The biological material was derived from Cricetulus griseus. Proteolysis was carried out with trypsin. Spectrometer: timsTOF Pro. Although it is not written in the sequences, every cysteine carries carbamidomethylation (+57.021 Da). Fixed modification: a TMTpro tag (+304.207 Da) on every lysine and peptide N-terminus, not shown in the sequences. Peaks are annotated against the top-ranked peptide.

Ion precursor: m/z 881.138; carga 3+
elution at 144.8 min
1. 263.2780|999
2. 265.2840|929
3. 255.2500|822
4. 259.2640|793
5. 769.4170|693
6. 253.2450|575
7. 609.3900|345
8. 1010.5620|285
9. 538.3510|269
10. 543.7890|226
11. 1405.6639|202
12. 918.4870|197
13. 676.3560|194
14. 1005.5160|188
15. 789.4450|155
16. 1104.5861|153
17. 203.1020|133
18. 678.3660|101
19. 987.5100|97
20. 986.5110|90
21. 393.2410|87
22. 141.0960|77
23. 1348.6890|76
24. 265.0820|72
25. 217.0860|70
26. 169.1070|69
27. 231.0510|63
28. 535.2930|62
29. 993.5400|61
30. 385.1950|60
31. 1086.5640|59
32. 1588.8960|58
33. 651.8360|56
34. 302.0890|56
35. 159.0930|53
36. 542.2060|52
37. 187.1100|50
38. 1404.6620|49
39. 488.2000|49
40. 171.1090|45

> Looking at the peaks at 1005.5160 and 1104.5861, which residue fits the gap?
gap=99.0701; residue=valine (V); residue mass=99.0684

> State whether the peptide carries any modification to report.
No, nothing to report.

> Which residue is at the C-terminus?
Lysine (K)

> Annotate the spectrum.
m/z 538.3510: y2+ +SK
m/z 609.3900: y3+ +A
m/z 769.4170: y4+ +C
m/z 1010.5620: y6+ +QL
m/z 676.3560: b3+ +NQE
m/z 789.4450: b4+ +L
m/z 918.4870: b5+ +E
m/z 1005.5160: b6+ +S
m/z 1104.5861: b7+ +V
m/z 1405.6639: b10+ +DEG
m/z 993.5400: y6-NH3+
m/z 987.5100: b6-H2O+
m/z 1086.5640: b7-H2O+

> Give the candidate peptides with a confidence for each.
* NQELESVDEGLLQLCASK | 0.99

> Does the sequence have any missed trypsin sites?
Zero missed sites.

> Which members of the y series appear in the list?
y2, y3, y4 and y6.